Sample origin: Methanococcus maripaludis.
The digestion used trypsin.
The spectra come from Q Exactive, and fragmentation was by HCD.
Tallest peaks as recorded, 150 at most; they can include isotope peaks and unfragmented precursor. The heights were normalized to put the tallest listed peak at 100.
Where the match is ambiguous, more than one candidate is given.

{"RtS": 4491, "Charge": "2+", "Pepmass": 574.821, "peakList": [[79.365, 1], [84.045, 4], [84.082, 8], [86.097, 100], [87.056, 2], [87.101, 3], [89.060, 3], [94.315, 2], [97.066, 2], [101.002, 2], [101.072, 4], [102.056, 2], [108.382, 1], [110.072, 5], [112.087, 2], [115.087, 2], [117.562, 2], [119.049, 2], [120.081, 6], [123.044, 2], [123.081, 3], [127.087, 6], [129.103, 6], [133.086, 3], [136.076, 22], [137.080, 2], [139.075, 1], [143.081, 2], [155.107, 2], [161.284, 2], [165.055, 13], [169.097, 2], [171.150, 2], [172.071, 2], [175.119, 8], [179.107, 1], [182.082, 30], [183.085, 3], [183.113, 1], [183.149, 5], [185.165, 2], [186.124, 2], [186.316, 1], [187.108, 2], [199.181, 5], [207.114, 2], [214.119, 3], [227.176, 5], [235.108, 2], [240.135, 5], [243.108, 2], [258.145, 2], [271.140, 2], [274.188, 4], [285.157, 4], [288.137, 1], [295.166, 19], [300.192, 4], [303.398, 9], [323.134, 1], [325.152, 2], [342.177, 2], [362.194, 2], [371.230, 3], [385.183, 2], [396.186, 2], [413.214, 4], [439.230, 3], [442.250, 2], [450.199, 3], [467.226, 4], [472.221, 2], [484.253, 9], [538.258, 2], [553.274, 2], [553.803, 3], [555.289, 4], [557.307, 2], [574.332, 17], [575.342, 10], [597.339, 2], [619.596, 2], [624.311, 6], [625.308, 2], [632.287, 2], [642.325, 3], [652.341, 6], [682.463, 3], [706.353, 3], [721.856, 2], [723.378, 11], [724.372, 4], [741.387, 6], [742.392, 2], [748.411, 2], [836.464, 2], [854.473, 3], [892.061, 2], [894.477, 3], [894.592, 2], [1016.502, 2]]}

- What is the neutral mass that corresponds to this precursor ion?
  By the relation M = (m/z − 1.00728) × 2, M is 1147.627 Da.

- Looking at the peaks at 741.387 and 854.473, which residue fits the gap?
  For a gap of 113.086, the match is leucine or isoleucine (L/I), with residue mass 113.084.

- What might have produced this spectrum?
  AAQNVASVILY - 99%

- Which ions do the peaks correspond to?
  immonium L/I = 86.097; y1+ = 182.082; immonium Y = 136.076; y2+ = 295.166; b8-H2O+ = 723.378; b5+ = 484.253; b8+ = 741.387; b7-H2O+ = 624.311; int IL = 227.176; int VAS-H2O = 240.135; int IL-CO = 199.181; int SVI = 300.192; int AQNV = 413.214; int NVA = 285.157; b6+ = 555.289; b5-NH3+ = 467.226; immonium Q = 101.072; immonium Q-NH3 = 84.045; immonium L/I isotope = 87.101; b7+ = 642.325; int ASVI = 371.230; int NV = 214.119; b9+ = 854.473; y1+ isotope = 183.085; b2+ = 143.081; int SV = 187.108; int NV-CO = 186.124; immonium N = 87.056; int VAS = 258.145; a2+ = 115.087; b6-NH3+ = 538.258; int SV-H2O = 169.097; b9-H2O+ = 836.464; b7-H2O+ isotope = 625.308; int QN = 243.108; b8+ isotope = 742.392; b3+ = 271.140; int QNV = 342.177; b4+ = 385.183; immonium Y isotope = 137.080

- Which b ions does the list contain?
  b2, b3, b4, b5, b6, b7, b8 and b9.

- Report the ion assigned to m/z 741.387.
  Peak m/z 741.387 -> b8+: the first 8 residues (AAQNVASV), charge 1+.

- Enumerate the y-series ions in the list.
  y1 and y2.